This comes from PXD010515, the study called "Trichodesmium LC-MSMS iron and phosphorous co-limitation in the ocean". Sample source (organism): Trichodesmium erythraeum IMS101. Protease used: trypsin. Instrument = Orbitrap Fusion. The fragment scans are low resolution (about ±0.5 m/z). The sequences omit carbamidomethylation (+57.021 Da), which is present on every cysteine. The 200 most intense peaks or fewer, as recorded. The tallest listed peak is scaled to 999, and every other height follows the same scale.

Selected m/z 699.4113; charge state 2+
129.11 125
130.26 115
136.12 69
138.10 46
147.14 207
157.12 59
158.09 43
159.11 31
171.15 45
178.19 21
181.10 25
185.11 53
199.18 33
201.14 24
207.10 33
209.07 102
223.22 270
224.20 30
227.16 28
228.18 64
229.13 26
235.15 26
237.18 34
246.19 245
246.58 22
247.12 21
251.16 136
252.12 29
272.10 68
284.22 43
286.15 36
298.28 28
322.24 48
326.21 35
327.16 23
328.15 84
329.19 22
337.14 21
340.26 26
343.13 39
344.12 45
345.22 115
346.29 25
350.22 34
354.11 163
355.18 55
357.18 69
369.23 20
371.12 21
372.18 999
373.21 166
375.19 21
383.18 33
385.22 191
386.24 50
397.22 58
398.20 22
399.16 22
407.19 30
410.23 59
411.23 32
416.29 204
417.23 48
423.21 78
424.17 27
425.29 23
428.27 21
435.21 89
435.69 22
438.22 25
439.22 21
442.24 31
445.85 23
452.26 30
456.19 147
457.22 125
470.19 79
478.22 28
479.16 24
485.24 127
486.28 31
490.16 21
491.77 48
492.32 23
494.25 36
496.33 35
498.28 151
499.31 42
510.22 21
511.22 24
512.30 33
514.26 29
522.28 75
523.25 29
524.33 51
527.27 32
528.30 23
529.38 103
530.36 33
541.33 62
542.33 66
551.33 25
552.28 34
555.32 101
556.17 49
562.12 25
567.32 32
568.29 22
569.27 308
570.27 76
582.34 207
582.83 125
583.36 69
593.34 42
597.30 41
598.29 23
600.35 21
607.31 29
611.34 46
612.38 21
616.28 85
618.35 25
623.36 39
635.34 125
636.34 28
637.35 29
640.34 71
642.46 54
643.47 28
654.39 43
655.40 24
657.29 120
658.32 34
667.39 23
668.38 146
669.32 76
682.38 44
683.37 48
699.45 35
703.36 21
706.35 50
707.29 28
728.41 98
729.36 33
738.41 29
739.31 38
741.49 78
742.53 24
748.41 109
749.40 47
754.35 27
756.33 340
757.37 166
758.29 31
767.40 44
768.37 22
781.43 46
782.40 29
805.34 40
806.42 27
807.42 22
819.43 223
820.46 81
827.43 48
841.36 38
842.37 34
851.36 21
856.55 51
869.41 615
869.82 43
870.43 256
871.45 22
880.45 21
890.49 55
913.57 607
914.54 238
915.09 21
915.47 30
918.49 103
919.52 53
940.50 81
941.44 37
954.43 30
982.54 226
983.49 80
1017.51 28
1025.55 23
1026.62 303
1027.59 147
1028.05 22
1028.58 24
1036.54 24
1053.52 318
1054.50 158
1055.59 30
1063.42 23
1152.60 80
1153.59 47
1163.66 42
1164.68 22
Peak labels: y1-H2O 129.11; y1 147.14; a2 207.10; b2 235.15; y2 246.19; y3-NH3 328.15; y3 345.22; b3-H2O 354.11; b3-H2O isotope 355.18; b3 372.18; b3 isotope 373.21; y4 416.29; y4 isotope 417.23; b8++ 435.21; b4 485.24; b4 isotope 486.28; y5 529.38; y5 isotope 530.36; b5 542.33; y11++ 582.34; y6 642.46; y6 isotope 643.47; b6 657.29; b6 isotope 658.32; a7 728.41; y7 741.49; y7 isotope 742.53; b7 756.33; b7 isotope 757.37; y8 856.55; b8 869.41; y9 913.57; y9 isotope 914.54; b9 982.54; b9 isotope 983.49; y10 1026.62; y10 isotope 1027.59; b10 1053.52; b10 isotope 1054.50; b11 1152.60; b11 isotope 1153.59
Candidates, best first:
1. YAHIGDVIIAVVK - 99%
Chemical formula: C66H108N16O17; Intensity explained: 47%; Backbone bonds with an ion: 11 of 12; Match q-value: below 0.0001; Protein match: Large ribosomal subunit protein uL14 (rplN, Q110B7); Protein positions: 32-44; Precursor neutral mass: 1396.808 Da; Residues the ladder does not order: Y1-A2